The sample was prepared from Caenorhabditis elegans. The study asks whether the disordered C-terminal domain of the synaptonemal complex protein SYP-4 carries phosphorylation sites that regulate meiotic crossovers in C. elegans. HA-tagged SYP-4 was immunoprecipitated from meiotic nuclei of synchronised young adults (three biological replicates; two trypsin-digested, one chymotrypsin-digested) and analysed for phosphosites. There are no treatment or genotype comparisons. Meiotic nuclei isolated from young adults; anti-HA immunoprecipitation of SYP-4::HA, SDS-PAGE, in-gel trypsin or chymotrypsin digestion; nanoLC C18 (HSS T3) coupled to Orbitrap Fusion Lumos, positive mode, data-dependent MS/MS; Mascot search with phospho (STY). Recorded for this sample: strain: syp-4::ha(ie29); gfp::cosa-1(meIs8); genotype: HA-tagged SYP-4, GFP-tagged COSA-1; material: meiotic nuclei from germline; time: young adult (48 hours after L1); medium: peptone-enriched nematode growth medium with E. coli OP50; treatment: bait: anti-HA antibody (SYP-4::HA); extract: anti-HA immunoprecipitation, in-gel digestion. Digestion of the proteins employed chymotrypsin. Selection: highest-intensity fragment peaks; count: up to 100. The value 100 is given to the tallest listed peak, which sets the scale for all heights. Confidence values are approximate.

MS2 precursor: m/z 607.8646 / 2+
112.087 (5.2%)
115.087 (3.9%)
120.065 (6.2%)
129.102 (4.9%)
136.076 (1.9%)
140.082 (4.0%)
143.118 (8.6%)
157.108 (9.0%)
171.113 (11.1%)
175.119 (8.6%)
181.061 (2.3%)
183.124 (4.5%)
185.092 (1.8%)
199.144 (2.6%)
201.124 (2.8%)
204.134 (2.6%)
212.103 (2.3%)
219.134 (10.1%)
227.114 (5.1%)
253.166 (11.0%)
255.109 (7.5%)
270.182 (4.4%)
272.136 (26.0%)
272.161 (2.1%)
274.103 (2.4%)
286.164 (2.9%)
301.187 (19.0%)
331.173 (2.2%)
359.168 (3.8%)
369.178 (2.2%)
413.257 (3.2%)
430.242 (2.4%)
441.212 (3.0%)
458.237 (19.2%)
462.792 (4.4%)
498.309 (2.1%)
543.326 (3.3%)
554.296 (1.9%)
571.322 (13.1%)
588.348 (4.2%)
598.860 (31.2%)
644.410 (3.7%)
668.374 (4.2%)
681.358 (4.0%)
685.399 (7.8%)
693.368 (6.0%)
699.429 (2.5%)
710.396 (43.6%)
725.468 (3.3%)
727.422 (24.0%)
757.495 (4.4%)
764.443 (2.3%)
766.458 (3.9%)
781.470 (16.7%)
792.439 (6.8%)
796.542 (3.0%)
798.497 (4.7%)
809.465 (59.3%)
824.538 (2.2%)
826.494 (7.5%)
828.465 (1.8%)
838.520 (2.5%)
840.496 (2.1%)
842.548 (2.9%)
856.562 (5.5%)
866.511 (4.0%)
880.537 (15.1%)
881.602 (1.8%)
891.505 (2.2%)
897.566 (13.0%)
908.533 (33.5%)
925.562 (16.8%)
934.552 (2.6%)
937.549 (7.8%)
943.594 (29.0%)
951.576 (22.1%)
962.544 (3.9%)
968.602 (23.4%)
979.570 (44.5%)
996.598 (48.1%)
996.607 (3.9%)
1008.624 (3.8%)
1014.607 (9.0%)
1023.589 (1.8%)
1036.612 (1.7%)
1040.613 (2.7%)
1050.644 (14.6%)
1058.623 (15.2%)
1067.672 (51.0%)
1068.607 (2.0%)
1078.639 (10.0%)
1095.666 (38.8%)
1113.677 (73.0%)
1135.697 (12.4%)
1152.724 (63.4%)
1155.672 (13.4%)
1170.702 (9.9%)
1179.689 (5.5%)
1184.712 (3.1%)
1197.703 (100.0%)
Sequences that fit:
  RDSVIRVVAVT | 0.99
Modified residues: none | Formula: C52H95N17O16 | Theoretical neutral mass: 1213.7143 Da | Bond coverage: 10 of 10 | Species: Caenorhabditis elegans | Measured neutral mass: 1213.715 Da | Order taken from the database: none
Assignments:
| m/z | ion |
|---|---|
| 120.065 | y(1) |
| 219.134 | y(2) |
| 644.410 | y(6) |
| 757.495 | y(7) |
| 856.562 | y(8) |
| 943.594 | y(9) |
| 1058.623 | y(10) |
| 272.136 | b(2) |
| 359.168 | b(3) |
| 458.237 | b(4) |
| 571.322 | b(5) |
| 286.164 | b(5)²⁺ |
| 727.422 | b(6) |
| 826.494 | b(7) |
| 925.562 | b(8) |
| 996.598 | b(9) |
| 1095.666 | b(10) |
| 201.124 | y(2)-H2O |
| 272.161 | y(3)-H2O |
| 1040.613 | y(10)-H2O |
| 255.109 | b(2)-NH3 |
| 441.212 | b(4)-NH3 |
| 554.296 | b(5)-NH3 |
| 710.396 | b(6)-NH3 |
| 809.465 | b(7)-NH3 |
| 908.533 | b(8)-NH3 |
| 979.570 | b(9)-NH3 |
| 1078.639 | b(10)-NH3 |
| 331.173 | a(3) |
| 430.242 | a(4) |
| 543.326 | a(5) |
| 699.429 | a(6) |
| 798.497 | a(7) |
| 897.566 | a(8) |
| 968.602 | a(9) |
| 1067.672 | a(10) |
| 598.860 | p-H2O²⁺ |
| 143.118 | internal-VA-CO |
| 171.113 | internal-VA |
| 199.144 | internal-VV |
| 270.182 | internal-VVA |
| 112.087 | R-NH3 immonium |